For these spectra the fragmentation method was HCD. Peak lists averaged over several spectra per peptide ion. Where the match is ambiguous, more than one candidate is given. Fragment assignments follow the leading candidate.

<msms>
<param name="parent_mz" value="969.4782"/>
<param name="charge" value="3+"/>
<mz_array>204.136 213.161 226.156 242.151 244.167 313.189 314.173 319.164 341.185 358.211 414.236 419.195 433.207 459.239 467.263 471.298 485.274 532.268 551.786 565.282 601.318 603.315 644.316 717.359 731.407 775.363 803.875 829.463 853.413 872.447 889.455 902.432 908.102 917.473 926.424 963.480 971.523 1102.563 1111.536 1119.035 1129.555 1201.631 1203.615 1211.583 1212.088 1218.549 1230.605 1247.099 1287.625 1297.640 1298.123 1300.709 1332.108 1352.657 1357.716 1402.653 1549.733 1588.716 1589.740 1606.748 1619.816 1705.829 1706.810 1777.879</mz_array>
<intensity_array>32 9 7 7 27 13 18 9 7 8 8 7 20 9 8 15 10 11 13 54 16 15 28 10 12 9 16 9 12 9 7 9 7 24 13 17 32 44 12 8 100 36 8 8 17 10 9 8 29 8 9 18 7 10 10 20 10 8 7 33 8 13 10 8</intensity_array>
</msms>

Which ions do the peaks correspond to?
y2 +GK: 204.136
y3 +D: 319.164
y4 +N: 433.207
y5 +V: 532.268
y6 +A: 603.315
y7 +K: 731.407
y9 +GE: 917.473
y9 2+: 459.239
y11 +PD: 1129.555
y11 2+: 565.282
y12 +T: 1230.605
y13 +G: 1287.625
y13 2+: 644.316
y14 +D: 1402.653
y15 +F: 1549.733
y15 2+: 775.363
y16 +G: 1606.748
y16 2+: 803.875
y17 +V: 1705.829
y17 2+: 853.413
y22 2+: 1119.035
y24 2+ +GK: 1211.583
y25 2+ +A: 1247.099
y26 2+ +T: 1297.640
y27 3+ +Q: 908.102
b3 +ALQ: 313.189
b4 +T: 414.236
b5 +A: 485.274
b9: 872.447
b10 +V: 971.523
b11 +M: 1102.563
b11 2+: 551.786
b12 +V: 1201.631
b12 2+: 601.318
b13 +V: 1300.709
b14 +G: 1357.716
b16 +FD: 1619.816
b18 +GT: 1777.879
b18 2+: 889.455
y11-H2O: 1111.536
y16-H2O: 1588.716
y16-NH3: 1589.740
y27-H2O 2+: 1352.657
b5-H2O: 467.263
prec-H2O 3+: 963.480
internal-LQ: 242.151
internal-TAGK: 358.211
internal-VGFD: 419.195
y24 2+ isotope: 1212.088
y26 2+ isotope: 1298.123
y17 isotope: 1706.810

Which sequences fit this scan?
ALQTAGKSDVMVVGFDGTPDGEKAVNDGK (confidence 99%)